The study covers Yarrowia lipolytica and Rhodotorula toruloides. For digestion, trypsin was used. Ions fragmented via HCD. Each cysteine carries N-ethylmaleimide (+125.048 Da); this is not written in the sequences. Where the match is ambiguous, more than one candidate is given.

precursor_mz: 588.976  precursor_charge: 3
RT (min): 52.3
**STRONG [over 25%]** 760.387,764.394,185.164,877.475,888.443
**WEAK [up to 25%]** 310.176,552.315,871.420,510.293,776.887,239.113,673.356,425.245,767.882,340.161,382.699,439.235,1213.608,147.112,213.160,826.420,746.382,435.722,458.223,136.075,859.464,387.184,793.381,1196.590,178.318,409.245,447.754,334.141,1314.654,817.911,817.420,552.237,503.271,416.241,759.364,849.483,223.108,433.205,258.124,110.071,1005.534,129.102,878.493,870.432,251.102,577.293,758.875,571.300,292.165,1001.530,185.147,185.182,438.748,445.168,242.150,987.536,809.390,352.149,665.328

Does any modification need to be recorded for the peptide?
No reportable modification.

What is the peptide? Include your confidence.
#1 LVTHTPDLQSYTVYK, 0.99

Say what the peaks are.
{"147.112": "y1 +K", "310.176": "y2 +Y", "409.245": "y3 +V", "510.293": "y4 +T", "673.356": "y5 +Y", "760.387": "y6 +S", "888.443": "y7 +Q", "1001.530": "y8 +L", "1213.608": "y10 +PD", "1314.654": "y11 +T", "776.887": "y13(2+) +TH", "826.420": "y14(2+) +V", "213.160": "b2 +LV", "552.315": "b5 +THT", "764.394": "b7 +PD", "382.699": "b7(2+)", "877.475": "b8 +L", "1005.534": "b9 +Q", "503.271": "b9(2+)", "129.102": "y1-H2O", "292.165": "y2-H2O", "870.432": "y7-H2O", "871.420": "y7-NH3", "435.722": "y7-H2O(2+)", "1196.590": "y10-NH3", "767.882": "y13-H2O(2+)", "817.420": "y14-H2O(2+)", "817.911": "y14-NH3(2+)", "746.382": "b7-H2O", "859.464": "b8-H2O", "987.536": "b9-H2O", "185.164": "a2", "849.483": "a8", "223.108": "int. SY-CO", "239.113": "int. TH", "242.150": "int. LQ", "251.102": "int. SY", "334.141": "int. SYT-H2O", "340.161": "int. THT", "352.149": "int. SYT", "110.071": "imm. H", "136.075": "imm. Y"}

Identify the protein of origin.
AP-1 complex subunit gamma (Rt10032_c12g4813, A0A511KLP7, Rhodotorula toruloides), residues 442 to 456 (shared; other genes: 2).

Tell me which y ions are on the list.
y1, y2, y3, y4, y5, y6, y7, y8, y10, y11, y13 and y14.

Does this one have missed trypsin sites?
Zero.